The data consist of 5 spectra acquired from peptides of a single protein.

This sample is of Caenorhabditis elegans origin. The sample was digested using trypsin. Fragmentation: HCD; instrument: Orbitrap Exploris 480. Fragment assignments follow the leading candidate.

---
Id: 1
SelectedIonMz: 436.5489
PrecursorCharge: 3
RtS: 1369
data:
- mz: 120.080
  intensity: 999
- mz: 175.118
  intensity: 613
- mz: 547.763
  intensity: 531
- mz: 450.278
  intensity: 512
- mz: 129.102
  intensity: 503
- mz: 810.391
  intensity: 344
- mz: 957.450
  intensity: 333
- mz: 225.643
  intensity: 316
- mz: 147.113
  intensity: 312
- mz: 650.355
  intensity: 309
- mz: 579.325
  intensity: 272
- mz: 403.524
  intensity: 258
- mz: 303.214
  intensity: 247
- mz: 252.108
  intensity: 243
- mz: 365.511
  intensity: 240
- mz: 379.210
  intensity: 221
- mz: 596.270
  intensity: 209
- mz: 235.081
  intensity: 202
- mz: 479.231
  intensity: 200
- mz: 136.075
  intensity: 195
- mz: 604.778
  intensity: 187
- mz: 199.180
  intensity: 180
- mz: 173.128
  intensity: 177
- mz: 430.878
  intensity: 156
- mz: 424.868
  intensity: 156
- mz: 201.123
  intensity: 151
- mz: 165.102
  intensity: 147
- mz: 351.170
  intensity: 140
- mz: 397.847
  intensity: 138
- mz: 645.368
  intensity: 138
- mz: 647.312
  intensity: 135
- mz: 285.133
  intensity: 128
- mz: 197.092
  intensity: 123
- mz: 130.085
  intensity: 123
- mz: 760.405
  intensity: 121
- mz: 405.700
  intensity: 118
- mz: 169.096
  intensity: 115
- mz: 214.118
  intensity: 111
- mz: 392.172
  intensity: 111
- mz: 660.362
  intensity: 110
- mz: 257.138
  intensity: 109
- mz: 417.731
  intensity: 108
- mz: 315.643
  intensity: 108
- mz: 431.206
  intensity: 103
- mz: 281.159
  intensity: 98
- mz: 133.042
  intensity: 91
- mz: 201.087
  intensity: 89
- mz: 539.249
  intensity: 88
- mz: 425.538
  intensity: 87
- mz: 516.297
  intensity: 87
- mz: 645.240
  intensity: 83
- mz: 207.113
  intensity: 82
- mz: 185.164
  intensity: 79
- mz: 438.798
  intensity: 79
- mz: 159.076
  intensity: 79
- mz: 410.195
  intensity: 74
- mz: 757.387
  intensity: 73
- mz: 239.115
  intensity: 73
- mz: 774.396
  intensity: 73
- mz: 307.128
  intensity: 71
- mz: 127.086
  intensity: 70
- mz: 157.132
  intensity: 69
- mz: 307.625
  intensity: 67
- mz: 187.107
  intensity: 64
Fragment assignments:
* 175.118 = y_1 +R
* 303.214 = y_2 +K
* 450.278 = y_3 +F
* 225.643 = y_3²⁺
* 579.325 = y_4 +E
* 650.355 = y_5 +A
* 810.391 = y_6 +C[Carbamidomethyl]
* 405.700 = y_6²⁺
* 957.450 = y_7 +F
* 479.231 = y_7²⁺
* 547.763 = y_8²⁺ +H
* 365.511 = y_8³⁺
* 604.778 = y_9²⁺ +N
* 403.524 = y_9³⁺
* 214.118 = b_2 +VN
* 351.170 = b_3 +H
* 281.159 = y_4-H2O²⁺
* 539.249 = y_8-NH3²⁺
* 596.270 = y_9-NH3²⁺
* 197.092 = b_2-NH3
* 430.878 = p-NH3³⁺
* 201.087 = int. AE
* 252.108 = int. NH
* 257.138 = int. HF-CO
* 285.133 = int. HF
* 120.080 = imm. F
* 133.042 = imm. C(cam)
Sequence: VNHFC[Carbamidomethyl]AEFKR, probability 0.99

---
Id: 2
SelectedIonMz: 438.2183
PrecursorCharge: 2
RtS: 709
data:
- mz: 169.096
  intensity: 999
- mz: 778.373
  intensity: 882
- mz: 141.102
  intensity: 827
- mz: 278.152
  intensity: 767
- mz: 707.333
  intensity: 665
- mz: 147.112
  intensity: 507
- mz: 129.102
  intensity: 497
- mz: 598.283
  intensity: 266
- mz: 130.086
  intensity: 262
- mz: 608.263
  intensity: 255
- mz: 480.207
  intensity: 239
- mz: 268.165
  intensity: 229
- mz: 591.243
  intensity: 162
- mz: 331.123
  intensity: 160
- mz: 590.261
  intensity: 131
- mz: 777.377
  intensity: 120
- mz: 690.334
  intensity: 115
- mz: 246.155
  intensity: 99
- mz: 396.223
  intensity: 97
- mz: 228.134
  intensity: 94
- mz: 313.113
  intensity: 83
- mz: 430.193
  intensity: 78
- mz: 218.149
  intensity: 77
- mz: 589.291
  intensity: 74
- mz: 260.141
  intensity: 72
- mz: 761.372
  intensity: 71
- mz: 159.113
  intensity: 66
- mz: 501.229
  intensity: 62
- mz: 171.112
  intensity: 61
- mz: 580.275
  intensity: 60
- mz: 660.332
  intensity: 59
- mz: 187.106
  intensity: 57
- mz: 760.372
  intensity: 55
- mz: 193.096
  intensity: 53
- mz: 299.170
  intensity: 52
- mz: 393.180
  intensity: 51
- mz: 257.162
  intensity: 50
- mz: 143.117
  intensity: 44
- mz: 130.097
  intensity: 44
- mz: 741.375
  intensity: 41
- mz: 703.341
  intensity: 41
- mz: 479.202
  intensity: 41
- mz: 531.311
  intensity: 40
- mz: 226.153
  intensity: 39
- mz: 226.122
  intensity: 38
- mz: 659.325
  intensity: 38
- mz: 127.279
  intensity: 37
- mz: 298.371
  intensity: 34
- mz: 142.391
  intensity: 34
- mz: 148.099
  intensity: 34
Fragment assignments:
* 147.112 = y_1 +K
* 278.152 = y_2 +M
* 393.180 = y_3 +D
* 480.207 = y_4 +S
* 608.263 = y_5 +Q
* 707.333 = y_6 +V
* 778.373 = y_7 +A
* 169.096 = b_2 +PA
* 268.165 = b_3 +V
* 396.223 = b_4 +Q
* 598.283 = b_6 +SD
* 129.102 = y_1-H2O
* 130.086 = y_1-NH3
* 260.141 = y_2-H2O
* 590.261 = y_5-H2O
* 591.243 = y_5-NH3
* 580.275 = b_6-H2O
* 141.102 = a_2
* 143.117 = int. AV-CO
* 171.112 = int. AV
* 228.134 = int. VQ
* 299.170 = int. AVQ
* 313.113 = int. QSD-H2O
* 331.123 = int. QSD
* 430.193 = int. VQSD
Sequence: PAVQSDMK, probability 0.99

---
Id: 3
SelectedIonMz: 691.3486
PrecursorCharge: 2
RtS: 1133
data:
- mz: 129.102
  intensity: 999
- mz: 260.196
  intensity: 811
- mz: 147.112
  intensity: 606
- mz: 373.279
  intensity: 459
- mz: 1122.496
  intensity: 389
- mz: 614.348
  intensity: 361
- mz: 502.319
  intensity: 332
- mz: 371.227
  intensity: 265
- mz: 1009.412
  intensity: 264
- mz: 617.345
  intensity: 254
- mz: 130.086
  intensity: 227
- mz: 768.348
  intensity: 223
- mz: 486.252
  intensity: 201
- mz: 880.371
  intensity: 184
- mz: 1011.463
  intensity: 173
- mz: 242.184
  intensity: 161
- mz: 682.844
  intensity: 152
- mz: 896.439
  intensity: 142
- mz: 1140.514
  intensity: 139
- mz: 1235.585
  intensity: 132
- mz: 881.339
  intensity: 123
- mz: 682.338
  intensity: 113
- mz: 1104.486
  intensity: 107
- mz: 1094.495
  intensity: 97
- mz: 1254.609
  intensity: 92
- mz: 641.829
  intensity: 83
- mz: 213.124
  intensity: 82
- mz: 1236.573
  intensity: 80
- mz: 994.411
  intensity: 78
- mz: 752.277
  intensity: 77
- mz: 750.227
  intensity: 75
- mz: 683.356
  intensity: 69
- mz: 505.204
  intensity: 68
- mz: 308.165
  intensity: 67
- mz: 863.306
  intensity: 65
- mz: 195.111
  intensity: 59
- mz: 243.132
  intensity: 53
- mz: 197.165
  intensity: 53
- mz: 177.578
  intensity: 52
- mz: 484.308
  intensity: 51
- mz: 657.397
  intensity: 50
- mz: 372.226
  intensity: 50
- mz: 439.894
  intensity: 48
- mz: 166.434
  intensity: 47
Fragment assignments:
* 147.112 = y_1 +K
* 260.196 = y_2 +L
* 373.279 = y_3 +I
* 502.319 = y_4 +E
* 617.345 = y_5 +D
* 768.348 = y_6 +C[Trioxidation]
* 896.439 = y_7 +K
* 1011.463 = y_8 +D
* 1140.514 = y_9 +E
* 242.184 = b_2 +KI
* 371.227 = b_3 +E
* 486.252 = b_4 +D
* 614.348 = b_5 +K
* 880.371 = b_7 +C[Trioxidation]D
* 1009.412 = b_8 +E
* 505.204 = b_8²⁺
* 1122.496 = b_9 +I
* 1235.585 = b_10 +L
* 129.102 = y_1-H2O
* 130.086 = y_1-NH3
* 484.308 = y_4-H2O
* 1236.573 = y_10-NH3
* 1104.486 = b_9-H2O
* 1094.495 = a_9
* 682.338 = p-H2O²⁺
* 682.844 = p-NH3²⁺
* 243.132 = int. IE
Sequence: KIEDKC[Trioxidation]DEILK, probability 0.90

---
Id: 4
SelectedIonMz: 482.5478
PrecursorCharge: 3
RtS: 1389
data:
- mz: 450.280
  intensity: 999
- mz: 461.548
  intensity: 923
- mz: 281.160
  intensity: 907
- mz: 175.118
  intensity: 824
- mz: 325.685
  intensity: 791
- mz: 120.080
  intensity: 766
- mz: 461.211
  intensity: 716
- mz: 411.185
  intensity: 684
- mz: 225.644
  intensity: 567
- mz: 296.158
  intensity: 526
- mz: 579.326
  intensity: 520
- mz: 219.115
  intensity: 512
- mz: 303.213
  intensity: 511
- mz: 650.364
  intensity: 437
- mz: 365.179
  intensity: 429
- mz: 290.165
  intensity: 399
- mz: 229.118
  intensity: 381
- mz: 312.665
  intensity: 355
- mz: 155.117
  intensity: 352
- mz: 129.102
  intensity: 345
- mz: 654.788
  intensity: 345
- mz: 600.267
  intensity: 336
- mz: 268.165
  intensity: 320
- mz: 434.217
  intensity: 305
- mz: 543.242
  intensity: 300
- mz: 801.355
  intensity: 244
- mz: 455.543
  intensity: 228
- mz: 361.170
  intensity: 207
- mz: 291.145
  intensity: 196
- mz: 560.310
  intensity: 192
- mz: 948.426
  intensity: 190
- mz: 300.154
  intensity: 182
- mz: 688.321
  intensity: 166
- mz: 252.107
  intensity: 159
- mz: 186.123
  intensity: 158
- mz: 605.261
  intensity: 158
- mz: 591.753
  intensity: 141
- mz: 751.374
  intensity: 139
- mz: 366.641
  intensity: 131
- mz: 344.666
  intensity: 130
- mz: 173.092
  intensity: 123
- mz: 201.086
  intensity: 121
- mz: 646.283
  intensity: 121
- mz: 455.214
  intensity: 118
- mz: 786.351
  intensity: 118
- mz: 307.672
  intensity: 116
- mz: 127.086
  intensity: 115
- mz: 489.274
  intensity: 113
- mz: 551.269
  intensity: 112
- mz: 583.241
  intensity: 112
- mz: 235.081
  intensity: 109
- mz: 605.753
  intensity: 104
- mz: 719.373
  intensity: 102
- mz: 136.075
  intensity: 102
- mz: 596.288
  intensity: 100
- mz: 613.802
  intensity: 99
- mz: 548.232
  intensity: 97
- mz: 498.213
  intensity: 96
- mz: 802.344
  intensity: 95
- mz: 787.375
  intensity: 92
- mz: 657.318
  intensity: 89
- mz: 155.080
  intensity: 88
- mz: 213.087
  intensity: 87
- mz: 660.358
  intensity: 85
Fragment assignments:
* 175.118 = y_1 +R
* 303.213 = y_2 +K
* 450.280 = y_3 +F
* 225.644 = y_3²⁺
* 579.326 = y_4 +E
* 290.165 = y_4²⁺
* 650.364 = y_5 +A
* 325.685 = y_5²⁺
* 801.355 = y_6 +C[Trioxidation]
* 948.426 = y_7 +F
* 543.242 = y_8²⁺ +H
* 600.267 = y_9²⁺ +N
* 498.213 = b_4
* 281.160 = y_4-H2O²⁺
* 591.753 = y_9-NH3²⁺
* 434.217 = b_4-CH4SO
* 219.115 = a_2
* 461.211 = p-CH4SO³⁺
* 173.092 = int. AE-CO
* 201.086 = int. AE
* 252.107 = int. NH
* 120.080 = imm. F
* 461.548 = p-CH4SO³⁺ isotope
Sequence: M[Oxidation]VNHFC[Trioxidation]AEFKR, probability 0.90

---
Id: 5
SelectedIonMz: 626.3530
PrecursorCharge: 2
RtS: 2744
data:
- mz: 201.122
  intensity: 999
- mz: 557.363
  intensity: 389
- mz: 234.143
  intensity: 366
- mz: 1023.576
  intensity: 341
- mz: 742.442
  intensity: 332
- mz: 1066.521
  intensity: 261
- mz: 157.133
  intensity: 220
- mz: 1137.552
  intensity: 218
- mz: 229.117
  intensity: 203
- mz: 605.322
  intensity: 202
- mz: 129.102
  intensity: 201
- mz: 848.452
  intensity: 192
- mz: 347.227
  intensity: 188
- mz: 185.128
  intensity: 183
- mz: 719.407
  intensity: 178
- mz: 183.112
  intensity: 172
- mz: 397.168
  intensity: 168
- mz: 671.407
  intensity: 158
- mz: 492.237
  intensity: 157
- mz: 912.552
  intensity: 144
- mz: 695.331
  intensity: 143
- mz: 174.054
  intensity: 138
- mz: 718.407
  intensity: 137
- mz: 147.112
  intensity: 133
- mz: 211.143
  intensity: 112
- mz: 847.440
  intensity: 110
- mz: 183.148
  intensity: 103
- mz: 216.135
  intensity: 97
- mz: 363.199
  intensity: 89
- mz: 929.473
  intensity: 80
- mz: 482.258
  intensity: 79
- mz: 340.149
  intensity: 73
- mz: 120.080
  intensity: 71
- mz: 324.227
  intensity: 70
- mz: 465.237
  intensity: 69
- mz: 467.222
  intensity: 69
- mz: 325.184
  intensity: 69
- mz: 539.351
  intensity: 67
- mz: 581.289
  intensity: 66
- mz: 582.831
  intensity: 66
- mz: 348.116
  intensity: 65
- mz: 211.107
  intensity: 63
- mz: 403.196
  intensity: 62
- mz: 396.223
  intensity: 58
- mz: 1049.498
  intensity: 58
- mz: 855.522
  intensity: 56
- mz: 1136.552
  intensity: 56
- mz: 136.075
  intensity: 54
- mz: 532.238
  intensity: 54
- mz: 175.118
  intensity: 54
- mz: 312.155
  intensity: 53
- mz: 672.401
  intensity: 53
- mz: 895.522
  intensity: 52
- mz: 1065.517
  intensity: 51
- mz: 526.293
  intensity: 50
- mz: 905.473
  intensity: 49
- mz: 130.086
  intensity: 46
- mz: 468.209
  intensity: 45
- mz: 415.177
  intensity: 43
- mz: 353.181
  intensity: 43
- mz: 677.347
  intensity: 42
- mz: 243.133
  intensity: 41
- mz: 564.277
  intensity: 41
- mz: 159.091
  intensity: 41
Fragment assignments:
* 147.112 = y_1 +K
* 234.143 = y_2 +S
* 347.227 = y_3 +I
* 557.363 = y_5 +PI
* 671.407 = y_6 +N
* 742.442 = y_7 +A
* 855.522 = y_8 +L
* 912.552 = y_9 +G
* 1023.576 = y_10 +E[Dehydrated]
* 229.117 = b_2 +DL
* 340.149 = b_3 +E[Dehydrated]
* 397.168 = b_4 +G
* 581.289 = b_6 +LA
* 695.331 = b_7 +N
* 905.473 = b_9 +PI
* 129.102 = y_1-H2O
* 130.086 = y_1-NH3
* 216.135 = y_2-H2O
* 539.351 = y_5-H2O
* 895.522 = y_9-NH3
* 211.107 = b_2-H2O
* 492.237 = b_5-H2O
* 201.122 = a_2
* 312.155 = a_3
* 157.133 = int. LA-CO
* 183.148 = int. PI-CO
* 185.128 = int. LA
* 211.143 = int. PI
* 324.227 = int. PII
* 325.184 = int. NPI
* 353.181 = int. E[Dehydrated]GLA
* 396.223 = int. LANP
Sequence: DLE[Dehydrated]GLANPIISK, probability 0.85; D[Dehydrated]LEGLANPIISK, probability 0.05

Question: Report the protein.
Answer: Heat shock protein hsp-1 (hsp-1, P09446).

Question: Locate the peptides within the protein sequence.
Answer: PAVQSDMK (81-88), MVNHFCAEFKR (238-248), VNHFCAEFKR (239-248), KIEDKCDEILK (570-580), DLEGLANPIISK (599-610).

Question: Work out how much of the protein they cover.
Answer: 42 of 640 residues covered (7%).